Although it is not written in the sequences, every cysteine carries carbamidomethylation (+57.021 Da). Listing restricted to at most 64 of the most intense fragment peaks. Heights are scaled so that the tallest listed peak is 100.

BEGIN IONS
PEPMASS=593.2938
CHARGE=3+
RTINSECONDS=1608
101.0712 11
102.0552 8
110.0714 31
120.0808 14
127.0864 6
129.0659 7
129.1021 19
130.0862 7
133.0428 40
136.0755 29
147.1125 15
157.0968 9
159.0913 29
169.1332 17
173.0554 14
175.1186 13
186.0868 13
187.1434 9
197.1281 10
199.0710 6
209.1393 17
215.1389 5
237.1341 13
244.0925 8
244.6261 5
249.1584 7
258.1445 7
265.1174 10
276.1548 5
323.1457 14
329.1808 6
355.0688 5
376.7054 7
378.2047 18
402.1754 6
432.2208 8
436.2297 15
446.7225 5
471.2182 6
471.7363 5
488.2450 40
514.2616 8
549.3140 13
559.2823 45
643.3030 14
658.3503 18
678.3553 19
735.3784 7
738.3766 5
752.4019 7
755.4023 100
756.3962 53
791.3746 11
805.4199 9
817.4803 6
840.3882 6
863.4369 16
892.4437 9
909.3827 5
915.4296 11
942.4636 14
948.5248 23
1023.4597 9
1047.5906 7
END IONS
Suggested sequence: GQHLLEGQCPVAPSER - 99%
Mods: only the fixed ones
Calculated mass: 1776.8577 Da
Precursor mass error: +1.0 ppm
Bonds covered: 12 of 15
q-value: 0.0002
Observed mass: 1776.860 Da
Ions assigned: 101.0712 immonium Q | 102.0552 immonium E | 110.0714 immonium H | 133.0428 immonium C(cam) | 169.1332 PV-CO internal | 175.1186 y1 | 186.0868 b2 | 197.1281 PV internal | 244.6261 y4(2+) | 323.1457 b3 | 378.2047 y7(2+) | 432.2208 b8(2+) | 436.2297 b4 | 471.2182 y4-NH3 | 488.2450 y4 | 549.3140 b5 | 559.2823 y5 | 658.3503 y6 | 678.3553 b6 | 735.3784 b7 | 738.3766 y7-NH3 | 755.4023 y7 | 863.4369 b8 | 915.4296 y8 | 1023.4597 b9

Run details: The sample analysed here came from Actinia fragacea. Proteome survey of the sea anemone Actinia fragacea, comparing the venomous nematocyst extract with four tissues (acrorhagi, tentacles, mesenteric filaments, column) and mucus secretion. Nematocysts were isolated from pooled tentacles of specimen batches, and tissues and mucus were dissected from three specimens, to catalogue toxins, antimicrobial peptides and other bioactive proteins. Sample details: extract: SDT buffer protein extract, trypsin digest. The peptides come from proteins digested with trypsin. Source instrument: Q Exactive HF.